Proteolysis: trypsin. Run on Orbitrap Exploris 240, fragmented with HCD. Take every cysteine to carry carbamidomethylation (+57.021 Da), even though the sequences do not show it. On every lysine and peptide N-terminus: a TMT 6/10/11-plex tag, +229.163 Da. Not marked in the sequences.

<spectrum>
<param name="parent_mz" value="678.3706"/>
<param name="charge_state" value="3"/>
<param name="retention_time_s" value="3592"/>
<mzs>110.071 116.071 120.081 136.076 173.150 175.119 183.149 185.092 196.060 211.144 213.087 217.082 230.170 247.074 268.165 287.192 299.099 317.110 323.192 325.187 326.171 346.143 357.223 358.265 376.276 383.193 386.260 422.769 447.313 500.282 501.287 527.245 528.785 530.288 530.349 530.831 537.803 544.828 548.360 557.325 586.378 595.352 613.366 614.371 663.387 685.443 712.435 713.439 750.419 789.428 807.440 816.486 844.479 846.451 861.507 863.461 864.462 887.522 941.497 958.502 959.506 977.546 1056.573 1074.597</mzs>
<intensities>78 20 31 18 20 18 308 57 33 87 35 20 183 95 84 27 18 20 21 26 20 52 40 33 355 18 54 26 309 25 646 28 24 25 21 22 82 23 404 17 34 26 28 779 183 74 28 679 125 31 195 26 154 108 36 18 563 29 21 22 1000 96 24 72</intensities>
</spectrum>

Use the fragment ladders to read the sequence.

The precursor m/z of 678.3706 at charge 3+ translates to a neutral mass of 2032.090 Da.

Reading from the C-terminal end, the y series starts at water plus a proton (19.018):
y1 376.276: +357.258 = K(+229.16)
y2 447.313: +71.037 = A
y3 548.360: +101.047 = T
y4 663.387: +115.027 = D
y5 750.419: +87.032 = S
y6 807.440: +57.021 = G
y7 864.462: +57.022 = G
y8 977.546: +113.084 = L/I
y9 1074.597: +97.051 = P
The gap from the last y ion to the whole peptide (MH+) is 958.50, which corresponds to a gap that this step does not resolve

b fragments, read from the N-terminus, starting with one proton (1.007):
b1 287.192: +286.185 = G with the terminal +229.16
b2 386.260: +99.068 = V
b3 501.287: +115.027 = D
b4 614.371: +113.084 = L/I
b5 713.439: +99.068 = V
b6 844.479: +131.040 = M
b7 959.506: +115.027 = D

Spectrum assigned to GVDIVMDPLGGSDTAK (calc. 2032.092 Da). The steps do not tell L from I, so the letters chosen there are not shown by the ladders.

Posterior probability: 0.99
Identified fragments:
int(PL-CO)	183.149
int(DP-CO)	185.092
int(PL)	211.144
int(DP)	213.087
int(DT)	217.082
tag ion	230.170
int(MD)	247.074
int(PLG)	268.165
b1	287.192
int(GGSD)	317.110
y4-H2O²⁺	323.192
int(PLGG)	325.187
int(DPL)	326.171
int(VMD)	346.143
a2	358.265
y1	376.276
int(DPLG)	383.193
b2	386.260
y2	447.313
b3	501.287
int(PLGGSD)	527.245
y3-H2O	530.349
y9²⁺	537.803
y3	548.360
a4	586.378
b4	614.371
y4	663.387
a5	685.443
b5	713.439
y5	750.419
y6-H2O	789.428
y6	807.440
a6	816.486
b6	844.479
y7-H2O	846.451
y7	864.462
b7-H2O	941.497
b7	959.506
y8	977.546
y9	1074.597